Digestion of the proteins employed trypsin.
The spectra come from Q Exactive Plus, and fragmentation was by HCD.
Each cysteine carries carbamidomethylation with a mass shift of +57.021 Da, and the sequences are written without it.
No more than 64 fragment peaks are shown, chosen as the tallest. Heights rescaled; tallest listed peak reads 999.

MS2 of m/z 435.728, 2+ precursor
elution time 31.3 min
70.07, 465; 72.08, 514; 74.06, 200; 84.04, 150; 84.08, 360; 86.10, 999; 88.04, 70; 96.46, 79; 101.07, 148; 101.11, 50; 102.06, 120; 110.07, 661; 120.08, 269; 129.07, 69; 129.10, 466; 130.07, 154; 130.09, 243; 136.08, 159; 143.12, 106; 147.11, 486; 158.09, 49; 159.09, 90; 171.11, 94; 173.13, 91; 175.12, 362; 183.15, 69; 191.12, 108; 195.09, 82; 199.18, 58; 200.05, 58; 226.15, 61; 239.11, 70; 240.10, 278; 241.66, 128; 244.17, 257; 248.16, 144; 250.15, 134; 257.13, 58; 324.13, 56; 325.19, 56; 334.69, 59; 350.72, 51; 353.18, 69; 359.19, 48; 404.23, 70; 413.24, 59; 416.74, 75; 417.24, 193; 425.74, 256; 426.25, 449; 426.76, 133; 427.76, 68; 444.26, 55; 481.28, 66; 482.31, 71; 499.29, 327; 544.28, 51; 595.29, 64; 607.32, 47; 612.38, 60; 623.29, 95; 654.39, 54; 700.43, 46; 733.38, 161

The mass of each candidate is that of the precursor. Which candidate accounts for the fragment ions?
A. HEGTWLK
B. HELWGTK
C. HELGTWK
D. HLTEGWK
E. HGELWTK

It's E: HGELWTK. Matched b and y ions stand at 3 for A, 4 for B, 2 for C, 2 for D and 6 for E.

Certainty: strong, 95%
Fragment ions: 74.06: T immonium; 84.04: E-H2O immonium; 84.08: K-NH3 immonium; 86.10: L/I immonium; 101.11: K immonium; 102.06: E immonium; 110.07: H immonium; 129.10: y1-H2O; 130.09: y1-NH3; 147.11: y1; 159.09: W immonium; 195.09: b2; 248.16: y2; 324.13: b3; 623.29: b5; 733.38: y6